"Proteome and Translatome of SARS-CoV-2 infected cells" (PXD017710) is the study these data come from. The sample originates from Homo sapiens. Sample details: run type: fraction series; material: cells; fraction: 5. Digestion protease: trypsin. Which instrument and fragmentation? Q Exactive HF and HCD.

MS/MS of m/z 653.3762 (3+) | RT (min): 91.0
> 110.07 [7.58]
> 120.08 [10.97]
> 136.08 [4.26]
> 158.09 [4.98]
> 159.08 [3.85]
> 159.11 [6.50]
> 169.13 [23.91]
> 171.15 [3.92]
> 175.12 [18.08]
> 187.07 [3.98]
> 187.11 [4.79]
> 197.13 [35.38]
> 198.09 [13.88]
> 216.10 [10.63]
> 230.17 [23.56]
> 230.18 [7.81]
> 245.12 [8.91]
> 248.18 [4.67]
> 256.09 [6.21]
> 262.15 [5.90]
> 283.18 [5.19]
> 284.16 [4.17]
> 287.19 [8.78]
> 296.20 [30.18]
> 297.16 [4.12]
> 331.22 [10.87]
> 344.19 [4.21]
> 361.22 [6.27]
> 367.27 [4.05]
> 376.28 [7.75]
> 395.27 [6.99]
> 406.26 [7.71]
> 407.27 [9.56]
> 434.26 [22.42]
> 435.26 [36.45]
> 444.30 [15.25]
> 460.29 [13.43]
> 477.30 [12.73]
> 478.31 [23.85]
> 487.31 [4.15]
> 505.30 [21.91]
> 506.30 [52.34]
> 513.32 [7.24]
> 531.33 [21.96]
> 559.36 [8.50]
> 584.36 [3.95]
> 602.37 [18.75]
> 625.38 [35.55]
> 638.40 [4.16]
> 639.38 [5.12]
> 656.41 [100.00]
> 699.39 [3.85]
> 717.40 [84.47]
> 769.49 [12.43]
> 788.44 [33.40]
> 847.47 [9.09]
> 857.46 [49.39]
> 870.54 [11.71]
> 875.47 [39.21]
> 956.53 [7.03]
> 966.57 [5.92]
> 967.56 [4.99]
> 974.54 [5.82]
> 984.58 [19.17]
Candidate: [TMT6plex]-TLSADASVNTLPVVVSR
Match probability: 0.99
Mods: a TMT 6/10/11-plex tag on the N-terminus; Monoisotopic mass: 1957.1047 Da; Error: +1.1 ppm; Share of listed intensity explained: 70%; Cleavages seen: 16 of 16; Organism: Homo sapiens; Residues whose order the peaks leave open: none
Interpreted peaks:
  158.09 y1-NH3+
  159.08 int(SA)
  159.11 int(SV-CO)
  169.13 int(PV-CO)
  175.12 y1+
  187.07 int(AD)
  187.11 int(SV)
  197.13 int(PV)
  198.09 int(NT-H2O)
  216.10 int(NT)
  230.17 intact tag
  245.12 y2-NH3+
  262.15 y2+
  296.20 int(PVV)
  331.22 b1+
  344.19 y3-NH3+
  361.22 y3+
  395.27 int(PVVV)
  444.30 b2+
  460.29 y4+
  513.32 b3-H2O+
  531.33 b3+
  559.36 y5+
  584.36 b4-H2O+
  602.37 b4+
  638.40 y6-H2O+
  639.38 y6-NH3+
  656.41 y6+
  699.39 b5-H2O+
  717.40 b5+
  769.49 y7+
  788.44 b6+
  847.47 a7+
  857.46 b7-H2O+
  870.54 y8+
  875.47 b7+
  956.53 b8-H2O+
  966.57 y9-H2O+
  967.56 y9-NH3+
  974.54 b8+
  984.58 y9+